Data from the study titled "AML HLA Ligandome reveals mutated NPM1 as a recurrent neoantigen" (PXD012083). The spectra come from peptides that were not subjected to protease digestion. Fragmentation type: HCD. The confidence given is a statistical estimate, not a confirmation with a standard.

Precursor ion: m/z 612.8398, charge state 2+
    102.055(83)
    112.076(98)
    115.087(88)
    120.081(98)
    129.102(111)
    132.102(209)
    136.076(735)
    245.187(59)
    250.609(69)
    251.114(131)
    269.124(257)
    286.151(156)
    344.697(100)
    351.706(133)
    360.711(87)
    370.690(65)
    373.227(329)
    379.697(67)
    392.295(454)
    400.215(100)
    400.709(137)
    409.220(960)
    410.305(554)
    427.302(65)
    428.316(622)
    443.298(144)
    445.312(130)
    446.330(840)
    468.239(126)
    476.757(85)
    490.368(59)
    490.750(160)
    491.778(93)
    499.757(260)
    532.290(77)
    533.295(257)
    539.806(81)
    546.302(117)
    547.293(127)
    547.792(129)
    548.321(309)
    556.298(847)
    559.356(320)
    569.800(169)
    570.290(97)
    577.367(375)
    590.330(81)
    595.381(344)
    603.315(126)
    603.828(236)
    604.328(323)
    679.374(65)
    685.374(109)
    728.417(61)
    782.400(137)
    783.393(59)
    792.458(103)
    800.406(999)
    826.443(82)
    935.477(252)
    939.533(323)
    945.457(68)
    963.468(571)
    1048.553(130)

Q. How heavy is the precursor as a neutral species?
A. It is 1223.665 Da, since (m/z − 1.00728) × 2 gives that value.

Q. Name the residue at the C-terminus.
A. The residue is leucine or isoleucine (L/I).

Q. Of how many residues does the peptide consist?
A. Number of residues: 9.

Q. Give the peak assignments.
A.
ion	m/z
y1 +L	132.10
y2 +I	245.19
y5 +RDY	679.37
y6 +L	792.46
y7 +F	939.53
y8++ +R	548.32
b2 +ER	286.15
b4 +FL	546.30
b5++ +R	351.71
b6++ +D	409.22
b7++ +Y	490.75
b8++ +I	547.29
y8-NH3++	539.81
b2-NH3	269.12
b5-NH3	685.37
b6-NH3	800.41
b6-H2O++	400.22
b6-NH3++	400.71
b7-NH3	963.47
a1	102.06
precursor-H2O++	603.83
precursor-NH3++	604.33
internal FLRD	532.29
immonium F	120.08
immonium Y	136.08
b8++ M+1	547.79

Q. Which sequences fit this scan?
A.
  ERFLRDYIL: 0.99

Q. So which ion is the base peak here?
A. The peak at m/z 800.406 comes from b6-NH3, that is, the first 6 residues (ERFLRD), charge 1+ after loss of ammonia.